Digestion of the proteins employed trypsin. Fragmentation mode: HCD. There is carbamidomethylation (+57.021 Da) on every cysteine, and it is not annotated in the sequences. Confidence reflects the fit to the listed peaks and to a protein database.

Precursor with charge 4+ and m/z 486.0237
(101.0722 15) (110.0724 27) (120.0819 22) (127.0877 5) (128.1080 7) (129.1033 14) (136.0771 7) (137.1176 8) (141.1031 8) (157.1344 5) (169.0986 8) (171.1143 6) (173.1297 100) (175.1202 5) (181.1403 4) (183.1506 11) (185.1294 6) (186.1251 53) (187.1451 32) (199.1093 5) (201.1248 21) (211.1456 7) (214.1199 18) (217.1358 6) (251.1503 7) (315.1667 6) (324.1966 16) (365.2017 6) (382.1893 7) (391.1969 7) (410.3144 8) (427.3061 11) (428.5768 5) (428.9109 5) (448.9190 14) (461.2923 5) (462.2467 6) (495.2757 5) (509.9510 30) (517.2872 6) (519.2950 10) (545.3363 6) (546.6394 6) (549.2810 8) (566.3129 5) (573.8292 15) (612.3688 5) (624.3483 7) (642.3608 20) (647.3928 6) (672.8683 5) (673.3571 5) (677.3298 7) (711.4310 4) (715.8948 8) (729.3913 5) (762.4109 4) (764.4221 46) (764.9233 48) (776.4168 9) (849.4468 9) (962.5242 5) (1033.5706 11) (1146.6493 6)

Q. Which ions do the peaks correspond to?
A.
| m/z | ion |
|---|---|
| 175.12 | y1 |
| 391.20 | y3 |
| 519.30 | y4 |
| 647.39 | y5 |
| 324.20 | y5++ |
| 762.41 | y6 |
| 849.45 | y7 |
| 962.52 | y8 |
| 1033.57 | y9 |
| 517.29 | y9++ |
| 1146.65 | y10 |
| 573.83 | y10++ |
| 642.36 | y11++ |
| 428.58 | y11+++ |
| 715.89 | y12++ |
| 764.42 | y13++ |
| 509.95 | y13+++ |
| 201.12 | b2 |
| 315.17 | b3 |
| 546.64 | b15+++ |
| 173.13 | a2 |
| 157.13 | int(LA-CO) |
| 185.13 | int(LA) |
| 186.13 | int(VN-CO) |
| 214.12 | int(VN) |
| 251.15 | int(HL) |
| 382.19 | int(PFH) |
| 495.28 | int(PFHL) |
| 566.31 | int(PFHLA) |
| 110.07 | imm(H) |
| 120.08 | imm(F) |
| 428.91 | y11+++ isotope |
| 764.92 | y13++ isotope |

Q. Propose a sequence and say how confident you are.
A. TVNVPFHLALSDKKSER (very strong, 99%)

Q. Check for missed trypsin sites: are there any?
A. Yes, 2: after K13 and K14.

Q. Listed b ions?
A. b2, b3 and b15.

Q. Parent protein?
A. Rab3 GTPase-activating protein non-catalytic subunit (RAB3GAP2, Q9H2M9), residues 534 to 550.

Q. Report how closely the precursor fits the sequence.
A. With a calculated m/z of 486.0193, the error comes to +9.1 ppm.